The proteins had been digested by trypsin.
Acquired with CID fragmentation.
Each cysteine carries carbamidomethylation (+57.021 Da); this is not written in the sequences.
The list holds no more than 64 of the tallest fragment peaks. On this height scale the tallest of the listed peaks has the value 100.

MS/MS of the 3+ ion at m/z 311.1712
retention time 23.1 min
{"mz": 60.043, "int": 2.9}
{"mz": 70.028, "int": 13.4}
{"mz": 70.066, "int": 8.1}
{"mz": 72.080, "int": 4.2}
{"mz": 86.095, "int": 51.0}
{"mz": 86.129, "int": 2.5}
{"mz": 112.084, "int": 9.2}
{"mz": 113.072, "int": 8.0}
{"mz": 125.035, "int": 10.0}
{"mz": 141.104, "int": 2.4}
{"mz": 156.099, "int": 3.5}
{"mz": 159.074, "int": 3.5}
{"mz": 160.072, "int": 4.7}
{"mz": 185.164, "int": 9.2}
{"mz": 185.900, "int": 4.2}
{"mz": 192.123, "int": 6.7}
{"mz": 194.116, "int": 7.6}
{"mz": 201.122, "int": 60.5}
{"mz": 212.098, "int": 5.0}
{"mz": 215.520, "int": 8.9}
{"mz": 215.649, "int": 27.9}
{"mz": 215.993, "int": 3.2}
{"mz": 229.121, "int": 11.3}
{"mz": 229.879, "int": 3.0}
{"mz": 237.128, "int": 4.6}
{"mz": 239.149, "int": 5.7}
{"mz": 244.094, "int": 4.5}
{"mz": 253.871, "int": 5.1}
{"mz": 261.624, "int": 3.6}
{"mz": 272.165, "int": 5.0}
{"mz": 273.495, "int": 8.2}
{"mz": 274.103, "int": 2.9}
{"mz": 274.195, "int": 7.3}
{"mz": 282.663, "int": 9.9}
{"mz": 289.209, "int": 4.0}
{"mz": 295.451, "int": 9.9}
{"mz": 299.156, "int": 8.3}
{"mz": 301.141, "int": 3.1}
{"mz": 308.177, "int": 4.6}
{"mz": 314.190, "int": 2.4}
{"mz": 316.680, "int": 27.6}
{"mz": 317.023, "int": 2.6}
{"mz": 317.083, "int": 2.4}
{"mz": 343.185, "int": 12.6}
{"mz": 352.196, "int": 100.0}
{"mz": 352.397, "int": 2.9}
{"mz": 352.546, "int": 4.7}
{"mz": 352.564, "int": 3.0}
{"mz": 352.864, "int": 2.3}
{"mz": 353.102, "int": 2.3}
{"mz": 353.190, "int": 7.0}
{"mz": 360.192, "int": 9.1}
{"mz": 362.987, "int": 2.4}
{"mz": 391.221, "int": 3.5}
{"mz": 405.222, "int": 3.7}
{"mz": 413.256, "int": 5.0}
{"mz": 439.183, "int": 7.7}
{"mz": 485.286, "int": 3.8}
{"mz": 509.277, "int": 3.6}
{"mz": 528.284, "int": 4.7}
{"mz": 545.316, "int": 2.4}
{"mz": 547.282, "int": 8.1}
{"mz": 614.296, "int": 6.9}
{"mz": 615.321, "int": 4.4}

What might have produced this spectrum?
- DLASDVRR - 0.98

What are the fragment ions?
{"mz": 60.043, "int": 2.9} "none"
{"mz": 70.028, "int": 13.4} "none"
{"mz": 70.066, "int": 8.1} "none"
{"mz": 72.080, "int": 4.2} "imm V"
{"mz": 86.095, "int": 51.0} "imm L/I"
{"mz": 86.129, "int": 2.5} "none"
{"mz": 112.084, "int": 9.2} "none"
{"mz": 113.072, "int": 8.0} "none"
{"mz": 125.035, "int": 10.0} "none"
{"mz": 141.104, "int": 2.4} "none"
{"mz": 156.099, "int": 3.5} "none"
{"mz": 159.074, "int": 3.5} "none"
{"mz": 160.072, "int": 4.7} "none"
{"mz": 185.164, "int": 9.2} "none"
{"mz": 185.900, "int": 4.2} "none"
{"mz": 192.123, "int": 6.7} "none"
{"mz": 194.116, "int": 7.6} "none"
{"mz": 201.122, "int": 60.5} "a2"
{"mz": 212.098, "int": 5.0} "none"
{"mz": 215.520, "int": 8.9} "none"
{"mz": 215.649, "int": 27.9} "y3 2+"
{"mz": 215.993, "int": 3.2} "none"
{"mz": 229.121, "int": 11.3} "b2"
{"mz": 229.879, "int": 3.0} "none"
{"mz": 237.128, "int": 4.6} "none"
{"mz": 239.149, "int": 5.7} "none"
{"mz": 244.094, "int": 4.5} "none"
{"mz": 253.871, "int": 5.1} "none"
{"mz": 261.624, "int": 3.6} "none"
{"mz": 272.165, "int": 5.0} "a3"
{"mz": 273.495, "int": 8.2} "none"
{"mz": 274.103, "int": 2.9} "internal ASD"
{"mz": 274.195, "int": 7.3} "none"
{"mz": 282.663, "int": 9.9} "none"
{"mz": 289.209, "int": 4.0} "none"
{"mz": 295.451, "int": 9.9} "none"
{"mz": 299.156, "int": 8.3} "none"
{"mz": 301.141, "int": 3.1} "none"
{"mz": 308.177, "int": 4.6} "none"
{"mz": 314.190, "int": 2.4} "y2-NH3"
{"mz": 316.680, "int": 27.6} "y5 2+"
{"mz": 317.023, "int": 2.6} "none"
{"mz": 317.083, "int": 2.4} "none"
{"mz": 343.185, "int": 12.6} "y6-H2O 2+"
{"mz": 352.196, "int": 100.0} "y6 2+"
{"mz": 352.397, "int": 2.9} "none"
{"mz": 352.546, "int": 4.7} "none"
{"mz": 352.564, "int": 3.0} "none"
{"mz": 352.864, "int": 2.3} "none"
{"mz": 353.102, "int": 2.3} "none"
{"mz": 353.190, "int": 7.0} "none"
{"mz": 360.192, "int": 9.1} "none"
{"mz": 362.987, "int": 2.4} "none"
{"mz": 391.221, "int": 3.5} "none"
{"mz": 405.222, "int": 3.7} "none"
{"mz": 413.256, "int": 5.0} "y3-NH3"
{"mz": 439.183, "int": 7.7} "none"
{"mz": 485.286, "int": 3.8} "none"
{"mz": 509.277, "int": 3.6} "none"
{"mz": 528.284, "int": 4.7} "y4-NH3"
{"mz": 545.316, "int": 2.4} "y4"
{"mz": 547.282, "int": 8.1} "none"
{"mz": 614.296, "int": 6.9} "none"
{"mz": 615.321, "int": 4.4} "y5-NH3"

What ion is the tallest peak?
Identity of m/z 352.196: y6 2+ - the last 6 residues (ASDVRR), charge 2+.

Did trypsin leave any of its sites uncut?
It contains 1, located after R7.

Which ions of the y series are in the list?
y3, y4, y5 and y6.

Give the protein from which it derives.
Glutamine synthetase 3 (glnA3, I3R176), residues 174 to 181.